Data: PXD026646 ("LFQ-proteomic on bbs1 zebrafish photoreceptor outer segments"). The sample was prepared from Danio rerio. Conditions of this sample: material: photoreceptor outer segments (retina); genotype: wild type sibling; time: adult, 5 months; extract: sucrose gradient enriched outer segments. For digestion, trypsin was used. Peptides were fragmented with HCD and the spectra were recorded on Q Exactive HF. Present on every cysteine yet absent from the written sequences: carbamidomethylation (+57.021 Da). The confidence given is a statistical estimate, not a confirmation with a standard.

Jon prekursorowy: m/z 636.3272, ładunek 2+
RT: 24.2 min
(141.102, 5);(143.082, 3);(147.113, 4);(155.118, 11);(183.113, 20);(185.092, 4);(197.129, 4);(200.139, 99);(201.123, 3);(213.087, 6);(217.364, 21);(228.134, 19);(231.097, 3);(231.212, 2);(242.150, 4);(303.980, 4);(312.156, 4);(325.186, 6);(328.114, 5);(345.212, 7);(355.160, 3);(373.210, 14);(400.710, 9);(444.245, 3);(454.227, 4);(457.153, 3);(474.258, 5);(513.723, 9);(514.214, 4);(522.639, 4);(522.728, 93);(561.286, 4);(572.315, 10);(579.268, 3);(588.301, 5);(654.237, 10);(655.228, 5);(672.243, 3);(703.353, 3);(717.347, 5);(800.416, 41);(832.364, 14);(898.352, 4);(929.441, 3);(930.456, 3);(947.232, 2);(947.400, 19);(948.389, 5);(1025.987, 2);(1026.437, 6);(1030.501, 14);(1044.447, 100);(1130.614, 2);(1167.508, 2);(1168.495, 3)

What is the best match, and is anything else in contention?
* AAVTEPAASEPTK | 99%

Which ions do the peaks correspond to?
800.416 is y8, 1030.501 is y10, 400.710 is y8++, 345.212 is y3, 325.186 is b4-H2O, 474.258 is y4, 454.227 is b5-H2O, 561.286 is y5, 147.113 is y1, 242.150 is b3, 143.082 is b2, 703.353 is y7

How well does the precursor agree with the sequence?
The calculated m/z equals 636.3275; accordingly, the error equals -0.5 ppm.